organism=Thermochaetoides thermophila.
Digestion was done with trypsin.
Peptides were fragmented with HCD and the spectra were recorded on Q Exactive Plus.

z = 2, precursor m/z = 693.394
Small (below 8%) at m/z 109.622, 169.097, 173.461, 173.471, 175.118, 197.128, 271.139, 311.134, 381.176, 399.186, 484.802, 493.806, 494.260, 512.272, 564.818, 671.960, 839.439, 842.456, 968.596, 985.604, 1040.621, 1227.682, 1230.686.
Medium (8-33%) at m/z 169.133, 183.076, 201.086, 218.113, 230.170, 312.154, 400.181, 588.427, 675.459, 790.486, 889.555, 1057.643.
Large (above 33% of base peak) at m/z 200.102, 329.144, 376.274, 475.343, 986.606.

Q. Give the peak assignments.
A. 376.274 is y1+ +K(tmt), 475.343 is y2+ +V, 588.427 is y3+ +L, 675.459 is y4+ +S, 790.486 is y5+ +D, 889.555 is y6+ +V, 986.606 is y7+ +P, 493.806 is y7++, 1057.643 is y8+ +A, 201.086 is b2+ +(ac)-SA, 329.144 is b3+ +Q, 400.181 is b4+ +A, 968.596 is y7-H2O+, 484.802 is y7-H2O++, 1040.621 is y8-NH3+, 183.076 is b2-H2O+, 311.134 is b3-H2O+, 169.097 is internal AP, 169.133 is internal PV-CO, 197.128 is internal PV, 200.102 is internal AQ, 271.139 is internal AQA, 312.154 is internal PVD, 399.186 is internal PVDS, 512.272 is internal PVDSL, 230.170 is tag ion

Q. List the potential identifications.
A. {"(ac)-SAQAPVDSLVK(tmt)": "99%"}

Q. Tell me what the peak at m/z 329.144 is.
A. The peak at m/z 329.144 comes from b3+, that is, the first 3 residues (SAQ), charge 1+.

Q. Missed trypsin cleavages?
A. No site was missed.

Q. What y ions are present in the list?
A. y1, y2, y3, y4, y5, y6, y7 and y8.